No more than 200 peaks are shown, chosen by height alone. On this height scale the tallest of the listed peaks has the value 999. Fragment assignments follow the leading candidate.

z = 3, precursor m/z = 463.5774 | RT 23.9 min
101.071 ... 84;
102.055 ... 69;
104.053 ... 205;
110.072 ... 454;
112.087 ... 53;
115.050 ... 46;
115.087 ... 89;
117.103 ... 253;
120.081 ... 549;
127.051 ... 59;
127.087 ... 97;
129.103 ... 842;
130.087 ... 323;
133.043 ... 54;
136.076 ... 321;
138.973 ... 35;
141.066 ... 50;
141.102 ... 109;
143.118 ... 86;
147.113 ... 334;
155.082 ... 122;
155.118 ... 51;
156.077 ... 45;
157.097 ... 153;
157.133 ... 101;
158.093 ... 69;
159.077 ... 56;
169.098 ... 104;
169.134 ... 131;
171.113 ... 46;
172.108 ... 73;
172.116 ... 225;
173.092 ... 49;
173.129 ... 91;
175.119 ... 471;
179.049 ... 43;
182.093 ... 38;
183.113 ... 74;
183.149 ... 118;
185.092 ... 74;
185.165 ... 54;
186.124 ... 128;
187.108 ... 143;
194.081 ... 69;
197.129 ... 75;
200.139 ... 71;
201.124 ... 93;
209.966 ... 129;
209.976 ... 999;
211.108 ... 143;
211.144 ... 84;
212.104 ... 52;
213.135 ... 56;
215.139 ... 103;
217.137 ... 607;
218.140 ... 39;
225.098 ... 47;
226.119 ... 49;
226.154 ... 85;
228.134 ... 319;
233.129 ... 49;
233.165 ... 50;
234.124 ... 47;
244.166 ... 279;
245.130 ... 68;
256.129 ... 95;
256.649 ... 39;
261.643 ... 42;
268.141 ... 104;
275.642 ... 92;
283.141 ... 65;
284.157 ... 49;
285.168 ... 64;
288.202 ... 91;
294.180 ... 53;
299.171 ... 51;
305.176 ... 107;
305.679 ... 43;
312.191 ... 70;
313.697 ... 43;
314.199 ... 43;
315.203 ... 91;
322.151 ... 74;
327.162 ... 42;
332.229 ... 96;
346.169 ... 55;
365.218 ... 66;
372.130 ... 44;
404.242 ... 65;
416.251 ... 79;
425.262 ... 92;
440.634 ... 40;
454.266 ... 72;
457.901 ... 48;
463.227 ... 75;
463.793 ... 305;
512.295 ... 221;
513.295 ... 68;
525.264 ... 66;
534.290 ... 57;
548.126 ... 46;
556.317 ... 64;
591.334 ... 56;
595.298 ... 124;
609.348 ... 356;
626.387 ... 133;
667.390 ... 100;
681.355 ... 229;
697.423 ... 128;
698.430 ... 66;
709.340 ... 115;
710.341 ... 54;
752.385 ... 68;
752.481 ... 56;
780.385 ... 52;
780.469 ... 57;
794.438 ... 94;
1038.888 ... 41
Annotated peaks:
y1	175.119
y2	288.202
y3	425.262
y3²⁺	213.135
y4	512.295
y4²⁺	256.649
y5	609.348
y5²⁺	305.176
y7	794.438
b2	285.168
b4	595.298
b5	709.340
b6	780.385
y1-NH3	158.093
y5-H2O	591.334
b2-NH3	268.141
b5-H2O²⁺	346.169
a1	101.071
a6	752.385
parent-NH3³⁺	457.901
internal APS	256.129
internal NAP	283.141
internal PSH	322.151
immonium H	110.072
immonium R-NH3	112.087
immonium F	120.081
immonium Y	136.076
y5²⁺ 13C	305.679
y4 13C	513.295
b5 13C	710.341
Proposed sequence: QRYFNAPSHIR
Estimated confidence: 0.99
Modified residues: none | Molecular formula: C62H93N21O16 | Intensity explained: 28% | Neutral mass: 1387.710 Da

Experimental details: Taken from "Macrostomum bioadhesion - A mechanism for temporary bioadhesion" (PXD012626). Sample from Macrostomum lignano. Experimental condition: strain: DV1. Proteins were digested with trypsin. The mass spectrometer used was Q Exactive, with HCD as the fragmentation method.